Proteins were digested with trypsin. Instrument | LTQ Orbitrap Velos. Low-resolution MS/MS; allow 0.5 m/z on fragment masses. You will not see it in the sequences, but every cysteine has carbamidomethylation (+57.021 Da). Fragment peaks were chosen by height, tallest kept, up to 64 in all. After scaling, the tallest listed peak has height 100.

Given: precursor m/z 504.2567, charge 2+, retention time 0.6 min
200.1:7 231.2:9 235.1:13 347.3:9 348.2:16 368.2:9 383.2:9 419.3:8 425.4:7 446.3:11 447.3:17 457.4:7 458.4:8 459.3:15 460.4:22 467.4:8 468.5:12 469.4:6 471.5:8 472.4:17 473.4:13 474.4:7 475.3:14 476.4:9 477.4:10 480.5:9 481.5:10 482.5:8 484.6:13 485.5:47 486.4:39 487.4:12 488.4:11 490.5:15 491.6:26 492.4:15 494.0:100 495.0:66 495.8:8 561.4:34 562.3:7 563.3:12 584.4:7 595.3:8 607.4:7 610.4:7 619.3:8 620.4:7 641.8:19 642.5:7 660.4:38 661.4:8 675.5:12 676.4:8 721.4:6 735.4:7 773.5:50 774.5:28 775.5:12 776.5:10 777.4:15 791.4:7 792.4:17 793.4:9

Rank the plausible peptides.
SM[Oxidation]LVDVATR
Confidence: strong
Could also be: none close

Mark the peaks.
235.1 [b2]; 347.3 [y3]; 348.2 [b3]; 419.3 [a4]; 446.3 [y4]; 447.3 [b4]; 561.4 [y5]; 562.3 [b5]; 642.5 [y6-H2O]; 660.4 [y6]; 773.5 [y7]; 774.5 [y7 M+1]

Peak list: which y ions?
y3, y4, y5, y6 and y7.